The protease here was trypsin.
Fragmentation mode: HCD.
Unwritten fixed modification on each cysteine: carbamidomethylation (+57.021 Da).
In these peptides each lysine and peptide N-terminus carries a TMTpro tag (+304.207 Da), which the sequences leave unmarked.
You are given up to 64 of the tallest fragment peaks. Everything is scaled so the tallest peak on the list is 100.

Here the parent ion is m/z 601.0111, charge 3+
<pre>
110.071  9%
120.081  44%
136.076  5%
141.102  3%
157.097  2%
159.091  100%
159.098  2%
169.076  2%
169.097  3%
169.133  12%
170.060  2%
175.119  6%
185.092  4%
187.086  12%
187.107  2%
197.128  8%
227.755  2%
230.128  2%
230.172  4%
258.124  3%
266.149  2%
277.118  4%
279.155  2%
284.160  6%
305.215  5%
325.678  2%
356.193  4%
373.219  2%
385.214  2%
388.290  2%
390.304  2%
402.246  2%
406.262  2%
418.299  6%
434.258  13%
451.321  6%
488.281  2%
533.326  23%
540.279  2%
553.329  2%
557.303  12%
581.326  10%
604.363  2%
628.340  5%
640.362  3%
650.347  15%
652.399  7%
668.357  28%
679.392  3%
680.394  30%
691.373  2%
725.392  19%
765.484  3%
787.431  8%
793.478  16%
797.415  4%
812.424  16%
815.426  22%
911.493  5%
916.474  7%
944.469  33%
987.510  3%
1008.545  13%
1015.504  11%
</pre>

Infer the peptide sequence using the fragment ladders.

The precursor at m/z 601.0111 with charge 3+ has a neutral mass of 1800.011 Da.

y series, C-terminal end first, starting from the mass of water plus a proton (19.018):
y1 175.119: +156.101 = R
y3 373.219: +198.100 = possibly P + T
y5 557.303: +184.084 = possibly P + S
y6 628.340: +71.037 = A
y7 725.392: +97.052 = P
y8 812.424: +87.032 = S
y9 911.493: +99.069 = V
y10 1008.545: +97.052 = P
Subtracting the last y ion from MH+: 792.47 = a gap of unknown composition

The b ions, taken from the N-terminus, build up from a proton (1.007):
b1 418.299: +417.292 = L/I with the terminal +304.21
b2 533.326: +115.027 = D
b3 680.394: +147.068 = F
b4 793.478: +113.084 = L/I

Partial sequence: LDFLPVSPA{184.084}{198.100}R. Leu and Ile weigh the same, so both are written L.

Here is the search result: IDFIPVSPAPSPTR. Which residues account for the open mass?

184.084 = PS (calculated 184.085)
198.100 = PT (calculated 198.100)
Peptide mass: 1800.011 Da (calculated).

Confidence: 99%
Labelled peaks: 120.081 immonium F; 175.119 y1; 266.149 int. PAP; 279.155 y5^2+; 284.160 int. PVS; 305.215 cleaved tag; 356.193 y3-NH3; 373.219 y3; 390.304 a1; 418.299 b1; 533.326 b2; 540.279 y5-NH3; 557.303 y5; 628.340 y6; 652.399 a3; 680.394 b3; 725.392 y7; 765.484 a4; 793.478 b4; 812.424 y8; 911.493 y9; 1008.545 y10